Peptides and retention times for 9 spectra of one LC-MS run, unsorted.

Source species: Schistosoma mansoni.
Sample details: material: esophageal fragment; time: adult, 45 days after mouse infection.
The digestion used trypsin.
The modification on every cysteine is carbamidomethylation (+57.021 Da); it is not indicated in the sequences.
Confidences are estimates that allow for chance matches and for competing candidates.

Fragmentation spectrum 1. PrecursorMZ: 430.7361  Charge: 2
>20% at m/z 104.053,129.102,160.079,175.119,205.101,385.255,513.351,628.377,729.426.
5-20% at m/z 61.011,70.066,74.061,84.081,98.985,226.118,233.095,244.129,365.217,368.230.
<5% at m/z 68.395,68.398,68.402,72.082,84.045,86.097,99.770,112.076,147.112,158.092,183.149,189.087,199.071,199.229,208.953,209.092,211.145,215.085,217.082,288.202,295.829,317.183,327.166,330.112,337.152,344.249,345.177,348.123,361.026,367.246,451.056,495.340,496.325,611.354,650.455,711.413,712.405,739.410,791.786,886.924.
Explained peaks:
| m/z | ion |
|---|---|
| 175.119 | y1 +R |
| 288.202 | y2 +L |
| 385.255 | y3 +P |
| 513.351 | y4 +K |
| 628.377 | y5 +D |
| 729.426 | y6 +T |
| 365.217 | y6(2+) |
| 233.095 | b2 +MT |
| 348.123 | b3 +D |
| 158.092 | y1-NH3 |
| 367.246 | y3-H2O |
| 368.230 | y3-NH3 |
| 495.340 | y4-H2O |
| 496.325 | y4-NH3 |
| 611.354 | y5-NH3 |
| 711.413 | y6-H2O |
| 712.405 | y6-NH3 |
| 215.085 | b2-H2O |
| 330.112 | b3-H2O |
| 205.101 | a2 |
| 183.149 | int PL-CO |
| 189.087 | int TD-CO |
| 199.071 | int TD-H2O |
| 211.145 | int PL |
| 217.082 | int TD |
| 244.129 | int DK |
| 327.166 | int TDK-H2O |
| 345.177 | int TDK |
| 70.066 | imm P |
| 74.061 | imm T |
| 84.081 | imm K-NH3 |
| 86.097 | imm L/I |
| 104.053 | imm M |
Suggested sequence: MTDKPLR
Estimated confidence: 99%
Recorded at 17.8 min

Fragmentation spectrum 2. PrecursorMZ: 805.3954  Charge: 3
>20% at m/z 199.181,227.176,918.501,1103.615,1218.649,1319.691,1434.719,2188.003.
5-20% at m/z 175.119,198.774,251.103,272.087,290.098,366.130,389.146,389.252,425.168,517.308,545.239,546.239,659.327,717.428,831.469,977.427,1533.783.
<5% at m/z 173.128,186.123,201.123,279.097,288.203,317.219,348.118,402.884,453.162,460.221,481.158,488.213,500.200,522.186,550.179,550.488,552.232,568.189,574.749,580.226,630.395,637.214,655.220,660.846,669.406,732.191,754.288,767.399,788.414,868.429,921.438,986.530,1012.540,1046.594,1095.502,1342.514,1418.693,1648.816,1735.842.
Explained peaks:
| m/z | ion |
|---|---|
| 175.119 | y1 +R |
| 288.203 | y2 +I |
| 389.252 | y3 +T |
| 517.308 | y4 +Q |
| 630.395 | y5 +L |
| 717.428 | y6 +S |
| 831.469 | y7 +N |
| 918.501 | y8 +S |
| 1046.594 | y9 +K |
| 1103.615 | y10 +G |
| 1218.649 | y11 +D |
| 1319.691 | y12 +T |
| 1434.719 | y13 +D |
| 1533.783 | y14 +V |
| 767.399 | y14(2+) |
| 1648.816 | y15 +D |
| 1735.842 | y16 +S |
| 868.429 | y16(2+) |
| 2188.003 | y20 |
| 227.176 | b2 +LI |
| 186.123 | y3-H2O(2+) |
| 199.181 | a2 |
| 173.128 | int IS-CO |
| 201.123 | int IS |
| 251.103 | int YS |
| 272.087 | int SSD-H2O |
| 279.097 | int DY |
| 290.098 | int SSD |
| 348.118 | int SDY-H2O |
| 366.130 | int SDY |
| 453.162 | int SSDY |
| 481.158 | int DYSD |
Suggested sequence: LISSDYSDVDTDGKSNSLQTIR
Estimated confidence: 99%
Recorded at 42.8 min

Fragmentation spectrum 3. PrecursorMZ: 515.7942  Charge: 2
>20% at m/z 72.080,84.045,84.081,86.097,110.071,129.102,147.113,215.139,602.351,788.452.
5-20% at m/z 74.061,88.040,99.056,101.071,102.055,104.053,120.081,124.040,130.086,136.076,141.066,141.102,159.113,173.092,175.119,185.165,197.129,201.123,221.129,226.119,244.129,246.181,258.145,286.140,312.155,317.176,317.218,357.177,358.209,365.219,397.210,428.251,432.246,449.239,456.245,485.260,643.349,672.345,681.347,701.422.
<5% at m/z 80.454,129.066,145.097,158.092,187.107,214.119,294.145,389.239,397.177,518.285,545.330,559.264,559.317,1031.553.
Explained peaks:
| m/z | ion |
|---|---|
| 147.113 | y1 +K |
| 246.181 | y2 +V |
| 317.218 | y3 +A |
| 432.246 | y4 +D |
| 545.330 | y5 +L |
| 602.351 | y6 +G |
| 701.422 | y7 +V |
| 788.452 | y8 +S |
| 129.102 | y1-H2O |
| 130.086 | y1-NH3 |
| 312.155 | b3-H2O |
| 102.055 | a1 |
| 215.139 | a2 |
| 159.113 | int SV-CO |
| 187.107 | int SV |
| 201.123 | int LS |
| 226.119 | int SVG-H2O |
| 244.129 | int SVG |
| 286.140 | int GLD |
| 357.177 | int GLDA |
| 72.080 | imm V |
| 84.045 | imm E-H2O |
| 84.081 | imm K-NH3 |
| 86.097 | imm L/I |
| 88.040 | imm D |
Suggested sequence: ELSVGLDAVK
Estimated confidence: 99%
Recorded at 45.2 min

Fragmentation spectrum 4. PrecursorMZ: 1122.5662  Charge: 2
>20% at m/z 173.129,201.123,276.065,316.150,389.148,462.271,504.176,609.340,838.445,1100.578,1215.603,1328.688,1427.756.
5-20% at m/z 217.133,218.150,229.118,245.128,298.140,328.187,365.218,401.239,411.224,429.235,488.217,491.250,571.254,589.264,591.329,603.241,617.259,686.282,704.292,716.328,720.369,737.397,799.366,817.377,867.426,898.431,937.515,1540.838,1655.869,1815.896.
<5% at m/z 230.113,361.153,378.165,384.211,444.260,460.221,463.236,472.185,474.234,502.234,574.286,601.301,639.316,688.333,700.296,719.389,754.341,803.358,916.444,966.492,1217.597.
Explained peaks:
| m/z | ion |
|---|---|
| 218.150 | y2 +AK |
| 365.218 | y3 +F |
| 462.271 | y4 +P |
| 609.340 | y5 +F |
| 737.397 | y6 +Q |
| 838.445 | y7 +T |
| 937.515 | y8 +V |
| 1100.578 | y9 +Y |
| 1215.603 | y10 +D |
| 1328.688 | y11 +L |
| 1427.756 | y12 +V |
| 1540.838 | y13 +L |
| 1655.869 | y14 +D |
| 1815.896 | y15 +C |
| 201.123 | b2 +TV |
| 316.150 | b3 +D |
| 429.235 | b4 +I |
| 589.264 | b5 +C |
| 704.292 | b6 +D |
| 817.377 | b7 +L |
| 916.444 | b8 +V |
| 444.260 | y4-H2O |
| 720.369 | y6-NH3 |
| 298.140 | b3-H2O |
| 411.224 | b4-H2O |
| 571.254 | b5-H2O |
| 686.282 | b6-H2O |
| 799.366 | b7-H2O |
| 898.431 | b8-H2O |
| 173.129 | a2 |
| 401.239 | a4 |
| 217.133 | int FP-CO |
| 229.118 | int DI |
| 230.113 | int TQ |
| 245.128 | int FP |
| 276.065 | int CD |
| 328.187 | int VDI |
| 378.165 | int DYV |
| 389.148 | int DIC |
| 463.236 | int FPFA |
| 474.234 | int TQFP |
| 488.217 | int VDIC |
| 491.250 | int VLDY |
| 502.234 | int ICDL |
| 504.176 | int DICD |
Suggested sequence: TVDICDLVLDYVTQFPFAK
Estimated confidence: 99%
Recorded at 99.2 min

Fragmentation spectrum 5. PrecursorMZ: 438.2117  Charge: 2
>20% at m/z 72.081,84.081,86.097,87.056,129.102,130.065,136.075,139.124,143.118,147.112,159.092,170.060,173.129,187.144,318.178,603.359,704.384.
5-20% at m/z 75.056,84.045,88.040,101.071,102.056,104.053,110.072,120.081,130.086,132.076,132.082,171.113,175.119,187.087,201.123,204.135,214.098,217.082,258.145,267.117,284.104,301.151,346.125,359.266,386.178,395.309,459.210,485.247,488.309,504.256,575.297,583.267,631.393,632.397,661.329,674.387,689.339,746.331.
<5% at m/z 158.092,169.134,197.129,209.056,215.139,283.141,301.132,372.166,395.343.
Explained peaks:
| m/z | ion |
|---|---|
| 147.112 | y1 +K |
| 204.135 | y2 +G |
| 318.178 | y3 +N |
| 504.256 | y4 +W |
| 575.297 | y5 +A |
| 689.339 | y6 +N |
| 301.132 | b2 +WN |
| 372.166 | b3 +A |
| 129.102 | y1-H2O |
| 130.086 | y1-NH3 |
| 301.151 | y3-NH3 |
| 284.104 | b2-NH3 |
| 84.081 | imm K-NH3 |
| 87.056 | imm N |
| 159.092 | imm W |
Suggested sequence: WNAWNGK
Estimated confidence: 99%
Looks chimeric with: GISEELVK, 2+, precursor 437.75. Ions: b2 171.113, b3 258.145, y3 359.266, y4 488.309, y6 704.384
Recorded at 35.1 min

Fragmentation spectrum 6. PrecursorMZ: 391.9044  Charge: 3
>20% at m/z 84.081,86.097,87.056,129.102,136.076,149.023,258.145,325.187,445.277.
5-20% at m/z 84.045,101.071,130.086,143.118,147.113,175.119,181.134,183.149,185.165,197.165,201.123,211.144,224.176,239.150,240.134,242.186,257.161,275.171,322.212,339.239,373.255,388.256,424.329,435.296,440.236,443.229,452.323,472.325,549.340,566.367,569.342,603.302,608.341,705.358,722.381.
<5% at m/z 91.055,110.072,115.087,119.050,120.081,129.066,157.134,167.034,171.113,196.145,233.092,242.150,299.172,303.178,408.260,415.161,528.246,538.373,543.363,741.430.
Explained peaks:
| m/z | ion |
|---|---|
| 147.113 | y1 +K |
| 275.171 | y2 +Q |
| 388.256 | y3 +I |
| 445.277 | y4 +G |
| 608.341 | y5 +Y |
| 722.381 | y6 +N |
| 242.186 | b2 +KI |
| 339.239 | b3 +P |
| 452.323 | b4 +I |
| 566.367 | b5 +N |
| 129.102 | y1-H2O |
| 130.086 | y1-NH3 |
| 257.161 | y2-H2O |
| 258.145 | y2-NH3 |
| 705.358 | y6-NH3 |
| 224.176 | b2-H2O |
| 322.212 | b3-NH3 |
| 435.296 | b4-NH3 |
| 549.340 | b5-NH3 |
| 424.329 | a4 |
| 538.373 | a5 |
| 143.118 | int GI-CO |
| 171.113 | int GI |
| 183.149 | int IP-CO |
| 211.144 | int IP |
| 242.150 | int IQ |
| 299.172 | int GIQ |
| 325.187 | int PIN |
| 84.045 | imm Q-NH3 |
| 84.081 | imm K-NH3 |
| 86.097 | imm L/I |
| 87.056 | imm N |
| 101.071 | imm Q |
| 136.076 | imm Y |
Suggested sequence: KIPINYGIQK
Estimated confidence: 99%
Recorded at 34.2 min

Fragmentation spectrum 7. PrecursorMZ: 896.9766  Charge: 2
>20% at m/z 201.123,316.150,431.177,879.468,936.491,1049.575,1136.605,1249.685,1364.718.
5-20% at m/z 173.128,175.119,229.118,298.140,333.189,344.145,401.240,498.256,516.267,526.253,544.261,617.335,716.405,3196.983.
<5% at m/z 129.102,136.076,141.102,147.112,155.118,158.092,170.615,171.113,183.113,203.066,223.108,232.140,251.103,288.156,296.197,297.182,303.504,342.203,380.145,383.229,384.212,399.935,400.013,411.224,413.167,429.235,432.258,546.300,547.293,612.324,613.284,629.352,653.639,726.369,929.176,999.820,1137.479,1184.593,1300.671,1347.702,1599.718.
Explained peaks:
| m/z | ion |
|---|---|
| 175.119 | y1 +R |
| 232.140 | y2 +G |
| 333.189 | y3 +T |
| 432.258 | y4 +V |
| 546.300 | y5 +N |
| 617.335 | y6 +A |
| 716.405 | y7 +V |
| 879.468 | y8 +Y |
| 936.491 | y9 +G |
| 1049.575 | y10 +L |
| 1136.605 | y11 +S |
| 1249.685 | y12 +I |
| 1364.718 | y13 +D |
| 201.123 | b2 +IS |
| 316.150 | b3 +D |
| 429.235 | b4 +I |
| 544.261 | b5 +D |
| 158.092 | y1-NH3 |
| 1347.702 | y13-NH3 |
| 183.113 | b2-H2O |
| 298.140 | b3-H2O |
| 411.224 | b4-H2O |
| 526.253 | b5-H2O |
| 726.369 | b7-H2O |
| 173.128 | a2 |
| 288.156 | a3 |
| 401.240 | a4 |
| 516.267 | a5 |
| 171.113 | int LG |
| 203.066 | int SD |
| 229.118 | int DI |
| 342.203 | int IDI |
| 344.145 | int DID |
| 431.177 | int SDID |
| 136.076 | imm Y |
Suggested sequence: ISDIDISLGYVANVTGR
Estimated confidence: 99%
Recorded at 67.3 min

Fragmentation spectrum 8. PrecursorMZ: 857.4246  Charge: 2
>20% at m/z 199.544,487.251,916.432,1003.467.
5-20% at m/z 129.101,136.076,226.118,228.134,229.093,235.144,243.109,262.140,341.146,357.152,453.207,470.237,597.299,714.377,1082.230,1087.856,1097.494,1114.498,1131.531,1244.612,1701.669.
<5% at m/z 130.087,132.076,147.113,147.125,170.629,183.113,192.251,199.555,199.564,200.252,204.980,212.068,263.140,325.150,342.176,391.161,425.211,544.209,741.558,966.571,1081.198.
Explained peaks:
| m/z | ion |
|---|---|
| 147.113 | y1 +K |
| 262.140 | y2 +D |
| 487.251 | y4 +PQ |
| 714.377 | y6 +VQ |
| 916.432 | y8 +SD |
| 1003.467 | y9 +S |
| 1131.531 | y10 +Q |
| 1244.612 | y11 +L |
| 228.134 | b2 +IN |
| 342.176 | b3 +N |
| 470.237 | b4 +Q |
| 129.101 | y1-H2O |
| 130.087 | y1-NH3 |
| 597.299 | y5-H2O |
| 1114.498 | y10-NH3 |
| 325.150 | b3-NH3 |
| 453.207 | b4-NH3 |
| 226.118 | int QP |
| 229.093 | int NN |
| 243.109 | int NQ |
| 341.146 | int PQD |
| 357.152 | int NNQ |
Suggested sequence: INNQLQSSDVQPQDK
Estimated confidence: 99%
Recorded at 28.8 min

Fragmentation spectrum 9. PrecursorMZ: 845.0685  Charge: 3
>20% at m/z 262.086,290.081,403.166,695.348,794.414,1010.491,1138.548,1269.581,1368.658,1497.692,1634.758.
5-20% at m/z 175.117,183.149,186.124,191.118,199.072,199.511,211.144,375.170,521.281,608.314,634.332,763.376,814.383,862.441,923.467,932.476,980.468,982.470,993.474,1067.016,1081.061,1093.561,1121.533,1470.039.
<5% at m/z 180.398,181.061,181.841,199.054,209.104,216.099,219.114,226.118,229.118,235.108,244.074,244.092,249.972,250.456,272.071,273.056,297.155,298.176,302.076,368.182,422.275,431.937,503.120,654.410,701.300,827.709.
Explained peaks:
| m/z | ion |
|---|---|
| 175.117 | y1 +R |
| 521.281 | y4 +FQA |
| 608.314 | y5 +S |
| 695.348 | y6 +S |
| 794.414 | y7 +V |
| 923.467 | y8 +E |
| 1010.491 | y9 +S |
| 1138.548 | y10 +Q |
| 1269.581 | y11 +M |
| 1368.658 | y12 +V |
| 1497.692 | y13 +E |
| 1634.758 | y14 +H |
| 290.081 | b2 +CE |
| 403.166 | b3 +I |
| 1121.533 | y10-NH3 |
| 272.071 | b2-H2O |
| 262.086 | a2 |
| 375.170 | a3 |
| 183.149 | int IP-CO |
| 209.104 | int AH |
| 211.144 | int IP |
| 216.099 | int SQ |
| 229.118 | int EV |
| 235.108 | int SF |
| 298.176 | int PLS |
| 634.332 | int PLSQAH |
Suggested sequence: CEIPLSQAHEVMQSEVSSFQAR
Estimated confidence: 99%
Recorded at 57.9 min